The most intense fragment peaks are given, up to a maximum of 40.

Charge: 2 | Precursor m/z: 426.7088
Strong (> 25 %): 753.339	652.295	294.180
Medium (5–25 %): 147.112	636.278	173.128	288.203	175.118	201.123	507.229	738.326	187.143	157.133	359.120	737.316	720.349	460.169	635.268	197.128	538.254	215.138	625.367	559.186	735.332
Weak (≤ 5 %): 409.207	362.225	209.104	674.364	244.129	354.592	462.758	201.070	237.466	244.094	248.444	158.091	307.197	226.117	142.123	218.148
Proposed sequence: VTNEDFK
How sure: 0.99
Alternative assignments: none close
Formula: C37H57N9O14; Precursor error: +0.6 ppm; Intensity explained: 58%; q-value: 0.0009; Protein match: 26S proteasome regulatory subunit 4 (PSMC1, P62191); Species: Homo sapiens; Measured neutral mass: 851.403 Da; Stretches of unproven order: none
Marked peaks: {"y1": 147.112, "a2": 173.128, "b2": 201.123, "internal NE": 244.094, "y2": 294.180, "internal NED": 359.120, "y3": 409.207, "internal TNED": 460.169, "y4": 538.254, "y5-NH3": 635.268, "y5": 652.295, "y6-H2O": 735.332, "y6": 753.339}

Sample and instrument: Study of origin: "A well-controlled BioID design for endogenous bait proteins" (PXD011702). Taxonomy: Homo sapiens. Recorded for this sample: strain: HCT116; material: cells; treatment: doxorubicin and biotin; dose: doxorubicin 1 µM; biotin 50 µM; time: 24 h; medium: McCoy's 5A with dialyzed FBS; extract: streptavidin enrichment of biotinylated proteins. Enzyme: trypsin. The instrument was Q Exactive. Multiply charged fragments may be listed at their singly charged m/z, since the data were charge-deconvoluted.